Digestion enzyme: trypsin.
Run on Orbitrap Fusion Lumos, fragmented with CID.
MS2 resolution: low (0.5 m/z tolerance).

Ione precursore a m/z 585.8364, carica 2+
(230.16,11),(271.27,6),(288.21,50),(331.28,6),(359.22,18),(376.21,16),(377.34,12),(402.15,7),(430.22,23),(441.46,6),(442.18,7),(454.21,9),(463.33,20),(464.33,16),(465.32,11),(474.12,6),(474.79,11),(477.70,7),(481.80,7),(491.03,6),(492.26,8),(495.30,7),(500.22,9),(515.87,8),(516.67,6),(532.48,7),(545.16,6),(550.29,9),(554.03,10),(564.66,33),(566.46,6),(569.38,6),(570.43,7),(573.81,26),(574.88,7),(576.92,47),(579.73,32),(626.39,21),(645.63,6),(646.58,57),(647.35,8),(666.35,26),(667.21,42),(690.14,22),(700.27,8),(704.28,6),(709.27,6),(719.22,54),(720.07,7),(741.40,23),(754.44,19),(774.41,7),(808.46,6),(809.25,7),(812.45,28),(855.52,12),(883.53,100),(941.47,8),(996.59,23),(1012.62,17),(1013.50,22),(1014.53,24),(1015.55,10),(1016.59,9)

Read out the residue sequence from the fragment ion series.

Precursor m/z 585.8364 at 2+ works out to 1169.658 Da neutral mass.

y ions: C-terminus first, starting mass water plus a proton (19.018):
y2 288.21: +269.19 = a gap that could be L/I + R
y? 741.40: +453.19 = residues not identified by this step
y? 812.45: +71.05 = A
From the last y ion to the intact peptide (MH+): 358.22 = E with the terminal +229.16

b ladder, starting at 1.007 for a proton, read from the N-terminus:
b1 359.22: +358.21 = E with the terminal +229.16
b2 430.22: +71.00 = A
b4 626.39: +196.17 = a gap that could be P + V
b5 754.44: +128.05 = Q
b6 883.53: +129.09 = E
b7 996.59: +113.06 = L/I
(MH+ - H2O) less the final b ion: 156.06 = R

Partial sequence: (tmt)-EA[196.17]QELR. Any L could be I.

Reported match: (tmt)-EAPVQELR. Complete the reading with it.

196.17 Da is PV, whose residues add up to 196.121.
The peptide's calculated mass is 1169.661 Da.

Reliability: 0.98
Explained peaks:
271.27 → y2-NH3
288.21 → y2
331.28 → a1
359.22 → b1
430.22 → b2
576.92 → parent-H2O++
626.39 → b4
741.40 → y6
754.44 → b5
812.45 → y7
855.52 → a6
883.53 → b6
996.59 → b7